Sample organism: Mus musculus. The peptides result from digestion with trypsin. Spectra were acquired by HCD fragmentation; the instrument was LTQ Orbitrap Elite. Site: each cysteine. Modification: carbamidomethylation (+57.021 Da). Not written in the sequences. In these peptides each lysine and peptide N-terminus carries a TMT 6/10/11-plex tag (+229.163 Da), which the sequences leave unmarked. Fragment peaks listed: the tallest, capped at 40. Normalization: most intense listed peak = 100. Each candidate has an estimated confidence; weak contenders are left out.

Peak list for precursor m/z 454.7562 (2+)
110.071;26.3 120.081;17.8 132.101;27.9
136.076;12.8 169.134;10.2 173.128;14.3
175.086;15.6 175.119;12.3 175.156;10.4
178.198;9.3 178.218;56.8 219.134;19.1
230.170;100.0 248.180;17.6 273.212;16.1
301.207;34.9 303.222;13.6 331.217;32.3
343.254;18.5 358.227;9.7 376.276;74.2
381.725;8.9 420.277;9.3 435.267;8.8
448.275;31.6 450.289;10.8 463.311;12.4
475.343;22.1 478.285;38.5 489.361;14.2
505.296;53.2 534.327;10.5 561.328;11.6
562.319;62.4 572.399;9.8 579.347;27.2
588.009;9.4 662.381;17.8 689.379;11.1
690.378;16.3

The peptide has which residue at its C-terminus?
L/I (leucine or isoleucine).

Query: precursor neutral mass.
The neutral mass is 907.498 Da, from (m/z − 1.00728) × 2.

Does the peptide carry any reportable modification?
No modifications to list.

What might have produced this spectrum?
AFGGQSL - 0.98

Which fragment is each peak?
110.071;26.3 [?] 120.081;17.8 [F immonium] 132.101;27.9 [y_1]
136.076;12.8 [?] 169.134;10.2 [?] 173.128;14.3 [?]
175.086;15.6 [?] 175.119;12.3 [?] 175.156;10.4 [?]
178.198;9.3 [?] 178.218;56.8 [?] 219.134;19.1 [y_2]
230.170;100.0 [cleaved tag] 248.180;17.6 [?] 273.212;16.1 [a_1]
301.207;34.9 [b_1] 303.222;13.6 [?] 331.217;32.3 [?]
343.254;18.5 [?] 358.227;9.7 [?] 376.276;74.2 [?]
381.725;8.9 [?] 420.277;9.3 [a_2] 435.267;8.8 [?]
448.275;31.6 [b_2] 450.289;10.8 [?] 463.311;12.4 [?]
475.343;22.1 [?] 478.285;38.5 [?] 489.361;14.2 [?]
505.296;53.2 [b_3] 534.327;10.5 [?] 561.328;11.6 [?]
562.319;62.4 [b_4] 572.399;9.8 [?] 579.347;27.2 [?]
588.009;9.4 [?] 662.381;17.8 [a_5] 689.379;11.1 [?]
690.378;16.3 [b_5]

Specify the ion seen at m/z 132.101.
m/z 132.101 is y_1: the last residue (L), charge 1+.

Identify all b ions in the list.
b1, b2, b3, b4 and b5.

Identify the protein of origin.
Succinate dehydrogenase [ubiquinone] flavoprotein subunit, mitochondrial (Sdha, Q8K2B3), residues 172 to 178.